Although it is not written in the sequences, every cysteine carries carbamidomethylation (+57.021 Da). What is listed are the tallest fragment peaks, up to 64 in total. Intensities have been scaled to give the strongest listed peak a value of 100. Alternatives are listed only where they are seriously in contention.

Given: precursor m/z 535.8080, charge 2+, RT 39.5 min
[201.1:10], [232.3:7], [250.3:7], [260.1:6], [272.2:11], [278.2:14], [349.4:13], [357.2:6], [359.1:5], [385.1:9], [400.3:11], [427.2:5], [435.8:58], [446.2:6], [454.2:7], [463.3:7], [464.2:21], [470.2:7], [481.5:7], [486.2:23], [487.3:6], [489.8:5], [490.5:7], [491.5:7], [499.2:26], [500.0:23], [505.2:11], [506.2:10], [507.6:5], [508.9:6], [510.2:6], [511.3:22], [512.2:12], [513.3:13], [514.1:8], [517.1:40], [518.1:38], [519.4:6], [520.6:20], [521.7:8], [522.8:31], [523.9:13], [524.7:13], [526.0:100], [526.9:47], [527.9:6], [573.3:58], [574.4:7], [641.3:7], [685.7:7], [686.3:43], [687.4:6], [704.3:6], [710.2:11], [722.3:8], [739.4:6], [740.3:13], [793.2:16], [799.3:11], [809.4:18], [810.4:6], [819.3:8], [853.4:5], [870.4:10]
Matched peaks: 278.2 -> y2, 349.4 -> y3, 486.2 -> y4, 573.3 -> y5, 686.3 -> y6, 799.3 -> y7, 400.3 -> y7++, 870.4 -> y8, 435.8 -> y8++, 201.1 -> b2, 272.2 -> b3, 385.1 -> b4, 722.3 -> b7, 793.2 -> b8, 260.1 -> y2-H2O, 704.3 -> b7-H2O, 357.2 -> a4, 470.2 -> a5, 487.3 -> y4 isotope, 574.4 -> y5 isotope, 687.4 -> y6 isotope
Peptide call: AEALLSHAPR(+6) 99%
PTMs: a heavy SILAC label on R10; Elemental formula: C40[13C]6H77N15O14; Calculated mass: 1069.5976 Da; Precursor mass error: +3.6 ppm; Backbone bonds with an ion: 7 of 9; Protein match: Cyclin-dependent kinase 16 (Cdk16, Q04735); Stretches of unproven order: A1-E2, P9-R10

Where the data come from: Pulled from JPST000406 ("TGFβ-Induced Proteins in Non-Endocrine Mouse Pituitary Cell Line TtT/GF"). The material is from Mus musculus. Conditions of this sample: strain: TtT/GF; material: cultured cells; silac mix: vehicle (light) and SB431542 TGFβ receptor I inhibitor (heavy); fraction: fraction 16. The protein sample was treated with trypsin for digestion. Instrument | LTQ Orbitrap. Fragment m/z values are accurate only to about 0.5.